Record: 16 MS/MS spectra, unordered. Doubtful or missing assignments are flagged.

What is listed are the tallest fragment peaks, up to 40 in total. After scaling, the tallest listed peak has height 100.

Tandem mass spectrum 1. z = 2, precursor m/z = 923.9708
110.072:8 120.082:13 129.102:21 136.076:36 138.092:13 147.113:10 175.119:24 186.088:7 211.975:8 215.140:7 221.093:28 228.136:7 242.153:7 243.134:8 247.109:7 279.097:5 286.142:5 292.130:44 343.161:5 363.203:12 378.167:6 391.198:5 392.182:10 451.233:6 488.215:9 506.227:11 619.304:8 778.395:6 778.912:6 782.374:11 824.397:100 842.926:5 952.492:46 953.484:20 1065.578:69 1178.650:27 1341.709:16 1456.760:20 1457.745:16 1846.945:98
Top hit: YGAVDYLIKPFEFER (firm, 99%)
Fragment ions: imm(F) at 120.082; imm(Y) at 136.076; y1 at 175.119; b2 at 221.093; internal GAV at 228.136; internal DY at 279.097; internal AVD at 286.142; b3 at 292.130; internal GAVD at 343.161; a4 at 363.203; internal VDY at 378.167; b4 at 391.198; internal DYL at 392.182; y3 at 451.233; b5-H2O at 488.215; b5 at 506.227; b7 at 782.374; y6 at 824.397; y7 at 952.492; y8 at 1065.578; y11 at 1456.760; precursor at 1846.945

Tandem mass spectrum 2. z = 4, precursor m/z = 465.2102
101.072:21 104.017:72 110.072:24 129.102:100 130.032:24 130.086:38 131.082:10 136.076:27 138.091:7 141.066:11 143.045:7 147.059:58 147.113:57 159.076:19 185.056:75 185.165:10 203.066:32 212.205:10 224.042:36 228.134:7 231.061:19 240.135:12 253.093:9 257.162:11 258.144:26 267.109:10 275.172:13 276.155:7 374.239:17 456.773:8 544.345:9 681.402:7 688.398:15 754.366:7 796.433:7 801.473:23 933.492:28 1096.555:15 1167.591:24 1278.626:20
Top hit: DDC[+71.0371]GTQAYHDHGIVQK (good, 90%)
Fragment ions: imm(Q) at 101.072; imm(H) at 110.072; y1-H2O at 129.102; y1-NH3 at 130.086; imm(Y) at 136.076; y2^2 at 138.091; y1 at 147.113; a2 at 203.066; b2 at 231.061; y2-H2O at 257.162; y2-NH3 at 258.144; y2 at 275.172; y3 at 374.239; y5 at 544.345; y6 at 681.402; y7 at 796.433; y8 at 933.492; y9 at 1096.555; y10 at 1167.591; y11-NH3 at 1278.626

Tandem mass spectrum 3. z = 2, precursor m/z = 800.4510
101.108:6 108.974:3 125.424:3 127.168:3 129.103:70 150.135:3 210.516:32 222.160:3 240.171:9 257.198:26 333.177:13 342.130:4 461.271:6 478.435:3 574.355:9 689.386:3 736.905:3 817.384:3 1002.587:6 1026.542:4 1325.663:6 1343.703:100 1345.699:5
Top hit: KKPEDTIVDIKGEK (good, 90%)
Fragment ions: a1 at 101.108; y1-H2O at 129.103; b2-NH3 at 240.171; b2 at 257.198; y3 at 333.177; internal PED at 342.130; y4 at 461.271; y5 at 574.355; y6 at 689.386; y9 at 1002.587; b9 at 1026.542; y12 at 1343.703

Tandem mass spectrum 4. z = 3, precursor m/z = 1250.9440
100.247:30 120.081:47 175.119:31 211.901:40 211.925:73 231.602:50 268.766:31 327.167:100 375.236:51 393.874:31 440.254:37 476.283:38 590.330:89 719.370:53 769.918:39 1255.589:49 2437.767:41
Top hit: LNDYFETNGVTITFLPTQLAEQFM[Oxidation]ELENTSLR (tentative, 60%)
Fragment ions: imm(F) at 120.081; y1 at 175.119; internal PTQ at 327.167; y3 at 375.236; internal LPTQ at 440.254; y4 at 476.283; y5 at 590.330; y6 at 719.370; y10 at 1255.589

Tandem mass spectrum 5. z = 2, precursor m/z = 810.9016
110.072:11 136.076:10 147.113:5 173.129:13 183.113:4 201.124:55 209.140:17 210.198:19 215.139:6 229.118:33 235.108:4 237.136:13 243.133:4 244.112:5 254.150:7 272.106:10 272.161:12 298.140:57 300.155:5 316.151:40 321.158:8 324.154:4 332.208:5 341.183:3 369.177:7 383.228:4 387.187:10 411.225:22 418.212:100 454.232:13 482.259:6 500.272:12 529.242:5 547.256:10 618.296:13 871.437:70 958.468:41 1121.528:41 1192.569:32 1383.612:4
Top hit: DLSLAYSPGVAEPC[+71.0371]K (good, 90%)
Fragment ions: imm(Y) at 136.076; y1 at 147.113; a2 at 201.124; b2 at 229.118; internal AY at 235.108; internal PC[+71.0371]-CO at 244.112; internal PGV at 254.150; internal PC[+71.0371] at 272.106; internal SLA at 272.161; b3-H2O at 298.140; internal VAE at 300.155; b3 at 316.151; y2 at 321.158; internal SPGV at 341.183; b4-H2O at 411.225; y3 at 418.212; internal PGVAE at 454.232; b5-H2O at 482.259; b5 at 500.272; y4-H2O at 529.242; y4 at 547.256; y5 at 618.296; y8 at 871.437; y9 at 958.468; y10 at 1121.528; y11 at 1192.569

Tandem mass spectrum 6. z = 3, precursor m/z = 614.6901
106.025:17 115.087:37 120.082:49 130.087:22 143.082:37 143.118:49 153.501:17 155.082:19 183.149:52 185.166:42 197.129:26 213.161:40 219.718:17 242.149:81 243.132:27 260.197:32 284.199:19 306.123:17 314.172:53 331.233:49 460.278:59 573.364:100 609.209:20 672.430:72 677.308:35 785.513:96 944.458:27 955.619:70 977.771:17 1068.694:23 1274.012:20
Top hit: AAVFGC[+71.0371]GPIGLLVIEALK (good, 90%)
Fragment ions: a2 at 115.087; imm(F) at 120.082; y1-NH3 at 130.087; b2 at 143.082; internal GP at 155.082; internal LV-CO at 185.166; internal LV at 213.161; b3 at 242.149; internal IE at 243.132; y2 at 260.197; internal IGL at 284.199; internal IEA at 314.172; y3 at 331.233; y4 at 460.278; y5 at 573.364; y6 at 672.430; b7 at 677.308; y7 at 785.513; b10 at 944.458; y9 at 955.619; y10 at 1068.694

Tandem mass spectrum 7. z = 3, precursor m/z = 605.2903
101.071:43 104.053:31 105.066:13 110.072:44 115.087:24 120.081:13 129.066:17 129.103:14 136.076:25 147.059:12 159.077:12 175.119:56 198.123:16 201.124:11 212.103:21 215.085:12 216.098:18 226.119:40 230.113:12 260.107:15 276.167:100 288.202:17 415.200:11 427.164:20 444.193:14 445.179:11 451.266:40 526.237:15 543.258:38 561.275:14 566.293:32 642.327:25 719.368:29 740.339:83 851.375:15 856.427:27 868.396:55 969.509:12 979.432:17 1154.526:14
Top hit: QTMTVVASQQC[+71.0371]DYLR (good, 90%)
Fragment ions: a1 at 101.071; imm(M) at 104.053; imm(Y) at 136.076; internal AS at 159.077; y1 at 175.119; internal TV at 201.124; b2-H2O at 212.103; internal SQ at 216.098; b2 at 230.113; y2 at 288.202; b4-H2O at 444.193; b4-NH3 at 445.179; y3 at 451.266; b5-H2O at 543.258; b5 at 561.275; y4 at 566.293; b6-H2O at 642.327; y5 at 740.339; y6-NH3 at 851.375; y6 at 868.396; y7-NH3 at 979.432; y9 at 1154.526

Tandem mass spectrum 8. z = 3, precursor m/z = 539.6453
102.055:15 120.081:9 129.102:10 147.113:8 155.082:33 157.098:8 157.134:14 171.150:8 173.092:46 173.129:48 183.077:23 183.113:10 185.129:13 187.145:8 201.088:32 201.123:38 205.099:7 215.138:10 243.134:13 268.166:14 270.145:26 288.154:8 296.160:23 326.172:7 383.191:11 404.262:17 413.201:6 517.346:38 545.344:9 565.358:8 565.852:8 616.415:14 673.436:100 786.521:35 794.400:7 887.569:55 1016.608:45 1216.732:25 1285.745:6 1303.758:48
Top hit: EALSSLETLGVITRK (firm, 99%)
Fragment ions: a1 at 102.055; y1-H2O at 129.102; y1 at 147.113; internal GV at 157.098; internal AL-CO at 157.134; a2 at 173.092; internal LS-CO at 173.129; b2-H2O at 183.077; internal LS-H2O at 183.113; internal AL at 185.129; internal TL-CO at 187.145; b2 at 201.088; internal LS at 201.123; internal TL at 215.138; internal LE at 243.134; internal LSS-H2O at 270.145; internal LSS at 288.154; b3-H2O at 296.160; b4-H2O at 383.191; y3 at 404.262; y4 at 517.346; y5 at 616.415; y6 at 673.436; y7 at 786.521; y8 at 887.569; y9 at 1016.608; y11 at 1216.732; y12-H2O at 1285.745; y12 at 1303.758

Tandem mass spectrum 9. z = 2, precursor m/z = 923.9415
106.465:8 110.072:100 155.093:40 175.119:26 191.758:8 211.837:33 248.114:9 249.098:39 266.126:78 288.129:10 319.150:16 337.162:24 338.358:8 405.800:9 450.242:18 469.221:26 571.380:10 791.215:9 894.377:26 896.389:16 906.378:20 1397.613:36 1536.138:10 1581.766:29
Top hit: HQALGLTDQEAVDMYR (good, 90%)
Fragment ions: imm(H) at 110.072; y1 at 175.119; b2-H2O at 248.114; b2-NH3 at 249.098; b2 at 266.126; b3-H2O at 319.150; b3 at 337.162; b4 at 450.242; y3 at 469.221; y12 at 1397.613; y14 at 1581.766

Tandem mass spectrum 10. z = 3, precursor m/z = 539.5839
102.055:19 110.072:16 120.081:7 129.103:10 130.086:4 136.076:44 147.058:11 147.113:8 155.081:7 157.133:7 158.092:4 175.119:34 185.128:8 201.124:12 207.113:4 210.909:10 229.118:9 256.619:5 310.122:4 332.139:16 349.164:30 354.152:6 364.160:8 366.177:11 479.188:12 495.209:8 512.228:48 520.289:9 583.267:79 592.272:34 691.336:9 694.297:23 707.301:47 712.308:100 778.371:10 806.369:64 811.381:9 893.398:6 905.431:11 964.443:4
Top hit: DPEHIDVVEAYC[+71.0371]R (good, 90%)
Fragment ions: imm(E) at 102.055; imm(H) at 110.072; imm(Y) at 136.076; y1-NH3 at 158.092; y1 at 175.119; internal ID-CO at 201.124; internal ID at 229.118; y3^2 at 256.619; y2-NH3 at 332.139; y2 at 349.164; b6^2 at 354.152; internal PEH at 364.160; internal HID at 366.177; b4 at 479.188; y3-NH3 at 495.209; y3 at 512.228; y4 at 583.267; b5 at 592.272; internal PEHIDV at 691.336; y5-H2O at 694.297; b6 at 707.301; y5 at 712.308; a7 at 778.371; b7 at 806.369; y6 at 811.381; b8 at 905.431

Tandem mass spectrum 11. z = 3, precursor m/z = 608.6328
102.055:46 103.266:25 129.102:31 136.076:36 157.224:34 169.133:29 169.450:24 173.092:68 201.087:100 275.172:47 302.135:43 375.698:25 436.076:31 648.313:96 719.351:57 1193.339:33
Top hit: AETVAYEDLLAGGGMAGAK (good, 90%)
Fragment ions: imm(E) at 102.055; y1-H2O at 129.102; imm(Y) at 136.076; a2 at 173.092; b2 at 201.087; y3 at 275.172; b3 at 302.135; y8 at 648.313; y9 at 719.351

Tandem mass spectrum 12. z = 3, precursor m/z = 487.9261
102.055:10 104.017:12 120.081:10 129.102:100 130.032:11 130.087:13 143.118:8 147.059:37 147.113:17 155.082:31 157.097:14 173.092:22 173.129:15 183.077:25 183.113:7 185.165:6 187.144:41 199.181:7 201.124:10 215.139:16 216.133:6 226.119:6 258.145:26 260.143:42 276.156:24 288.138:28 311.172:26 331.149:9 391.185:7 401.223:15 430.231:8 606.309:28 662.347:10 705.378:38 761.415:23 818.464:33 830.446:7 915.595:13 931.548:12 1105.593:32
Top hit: EAGVC[+71.0371]LIVSKDEK (good, 90%)
Fragment ions: a1 at 102.055; y1-H2O at 129.102; y1-NH3 at 130.087; y1 at 147.113; internal GV at 157.097; a2 at 173.092; b2-H2O at 183.077; internal SK at 216.133; y2-H2O at 258.145; y4^2 at 260.143; y2 at 276.156; internal C[+71.0371]L at 288.138; y3 at 391.185; y7-NH3^2 at 401.223; internal VSKD at 430.231; y5 at 606.309; y6 at 705.378; y7 at 818.464; y8 at 931.548; y9 at 1105.593

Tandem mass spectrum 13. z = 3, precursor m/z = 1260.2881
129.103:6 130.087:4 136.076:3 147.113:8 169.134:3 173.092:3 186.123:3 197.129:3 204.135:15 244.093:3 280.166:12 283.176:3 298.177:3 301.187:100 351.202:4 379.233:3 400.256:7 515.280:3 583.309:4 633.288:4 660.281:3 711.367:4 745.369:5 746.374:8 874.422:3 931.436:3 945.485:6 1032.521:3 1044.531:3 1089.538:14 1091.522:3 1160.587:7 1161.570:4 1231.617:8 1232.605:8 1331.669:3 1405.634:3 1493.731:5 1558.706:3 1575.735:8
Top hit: IEDGAFIGC[+71.0371]NSNLVAPVTVGEGAYVAAGSTVTEDVPGK (good, 90%)
Fragment ions: y1-H2O at 129.103; y1-NH3 at 130.087; imm(Y) at 136.076; y1 at 147.113; internal PV-CO at 169.134; y2-H2O at 186.123; internal PV at 197.129; y2 at 204.135; internal DGA at 244.093; internal PVT-H2O at 280.166; y3-H2O at 283.176; internal PVT at 298.177; y3 at 301.187; y4 at 400.256; y5 at 515.280; internal PVTVGE at 583.309; b6 at 633.288; y7 at 745.369; b7 at 746.374; y9 at 945.485; y10 at 1032.521; y11 at 1089.538; y12 at 1160.587; y13 at 1231.617; b13 at 1405.634; y15 at 1493.731; b15-NH3 at 1558.706; b15 at 1575.735

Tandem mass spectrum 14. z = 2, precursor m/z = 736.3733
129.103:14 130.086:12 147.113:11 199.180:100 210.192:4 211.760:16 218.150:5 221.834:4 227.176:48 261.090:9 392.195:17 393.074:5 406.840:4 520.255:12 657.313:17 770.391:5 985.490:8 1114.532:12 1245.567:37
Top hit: LIMENTLHQC[+71.0371]AK (good, 90%)
Fragment ions: y1-H2O at 129.103; y1-NH3 at 130.086; y1 at 147.113; a2 at 199.180; y2 at 218.150; b2 at 227.176; internal ME at 261.090; y3 at 392.195; y4 at 520.255; y5 at 657.313; y6 at 770.391; y8 at 985.490; y9 at 1114.532; y10 at 1245.567

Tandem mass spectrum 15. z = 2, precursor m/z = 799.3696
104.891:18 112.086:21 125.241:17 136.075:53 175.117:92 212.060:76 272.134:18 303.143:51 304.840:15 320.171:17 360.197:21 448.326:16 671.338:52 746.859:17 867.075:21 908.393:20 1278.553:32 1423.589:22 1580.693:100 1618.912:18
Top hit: YRNAGQTC[+71.0371]VC[+71.0371]ANR (good, 90%)
Fragment ions: imm(R-NH3) at 112.086; imm(Y) at 136.075; y1 at 175.117; y2-NH3 at 272.134; b2-NH3 at 303.143; b2 at 320.171; y3 at 360.197; y7 at 908.393; y11 at 1278.553; b12 at 1423.589

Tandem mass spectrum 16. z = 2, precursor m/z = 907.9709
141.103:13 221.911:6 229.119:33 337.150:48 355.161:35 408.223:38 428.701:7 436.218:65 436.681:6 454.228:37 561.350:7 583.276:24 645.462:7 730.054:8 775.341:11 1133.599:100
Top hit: [Gln->pyro-Glu]-QVGSVEVPQEAFMAVLK (good, 90%)
Fragment ions: internal VE at 229.119; b4-H2O at 337.150; b4 at 355.161; b5-H2O at 436.218; b5 at 454.228; y5 at 561.350; b6 at 583.276; y10 at 1133.599

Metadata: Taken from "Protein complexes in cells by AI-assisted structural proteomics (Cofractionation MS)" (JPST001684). organism=Bacillus subtilis subsp. subtilis str. 168. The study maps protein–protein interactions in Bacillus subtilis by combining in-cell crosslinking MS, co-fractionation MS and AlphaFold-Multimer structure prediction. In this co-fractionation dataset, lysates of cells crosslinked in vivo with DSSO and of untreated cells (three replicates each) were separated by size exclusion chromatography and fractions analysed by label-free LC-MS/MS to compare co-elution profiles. Protein digestion was performed with trypsin. Instrument: Q Exactive.